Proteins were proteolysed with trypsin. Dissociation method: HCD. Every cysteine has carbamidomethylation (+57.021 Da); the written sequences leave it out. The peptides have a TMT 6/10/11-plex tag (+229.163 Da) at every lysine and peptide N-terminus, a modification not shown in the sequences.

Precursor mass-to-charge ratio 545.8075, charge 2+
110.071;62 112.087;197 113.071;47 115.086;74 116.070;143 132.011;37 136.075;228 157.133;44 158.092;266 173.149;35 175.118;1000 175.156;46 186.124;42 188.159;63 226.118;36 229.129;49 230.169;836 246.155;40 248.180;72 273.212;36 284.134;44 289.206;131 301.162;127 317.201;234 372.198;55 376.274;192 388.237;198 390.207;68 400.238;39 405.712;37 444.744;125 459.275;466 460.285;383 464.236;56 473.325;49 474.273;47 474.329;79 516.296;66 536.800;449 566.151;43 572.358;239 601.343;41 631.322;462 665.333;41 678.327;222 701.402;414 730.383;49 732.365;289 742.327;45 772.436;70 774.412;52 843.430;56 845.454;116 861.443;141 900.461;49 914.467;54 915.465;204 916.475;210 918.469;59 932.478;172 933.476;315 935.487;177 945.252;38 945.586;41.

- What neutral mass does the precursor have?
  Neutral mass = 2 × (m/z − 1.00728) = 1089.600 Da.

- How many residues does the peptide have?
  A total of 8 residues.

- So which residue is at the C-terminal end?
  It is arginine (R).

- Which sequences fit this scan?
  SAQDTLAR
Confidence: 99%
Other contenders: none found

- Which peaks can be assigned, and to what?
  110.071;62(?) 112.087;197(imm(R-NH3)) 113.071;47(?) 115.086;74(?) 116.070;143(?) 132.011;37(?) 136.075;228(?) 157.133;44(?) 158.092;266(y1-NH3) 173.149;35(?) 175.118;1000(y1) 175.156;46(?) 186.124;42(?) 188.159;63(?) 226.118;36(?) 229.129;49(y2-NH3) 230.169;836(cleaved tag) 246.155;40(y2) 248.180;72(?) 273.212;36(?) 284.134;44(?) 289.206;131(a1) 301.162;127(?) 317.201;234(b1) 372.198;55(?) 376.274;192(?) 388.237;198(b2) 390.207;68(?) 400.238;39(?) 405.712;37(?) 444.744;125(?) 459.275;466(?) 460.285;383(y4) 464.236;56(?) 473.325;49(?) 474.273;47(?) 474.329;79(?) 516.296;66(b3) 536.800;449(parent-H2O(2+)) 566.151;43(?) 572.358;239(?) 601.343;41(?) 631.322;462(b4) 665.333;41(?) 678.327;222(?) 701.402;414(?) 730.383;49(?) 732.365;289(b5) 742.327;45(?) 772.436;70(?) 774.412;52(y7) 843.430;56(?) 845.454;116(b6) 861.443;141(?) 900.461;49(?) 914.467;54(?) 915.465;204(?) 916.475;210(?) 918.469;59(?) 932.478;172(?) 933.476;315(?) 935.487;177(?) 945.252;38(?) 945.586;41(?).

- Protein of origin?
  Dynein-1-beta heavy chain, flagellar inner arm I1 complex (DHC10, Q9MBF8), residues 3307 to 3314.

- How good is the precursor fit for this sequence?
  Using the theoretical m/z of 545.8063, one obtains an error of +2.1 ppm.

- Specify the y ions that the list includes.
  y1, y2, y4 and y7.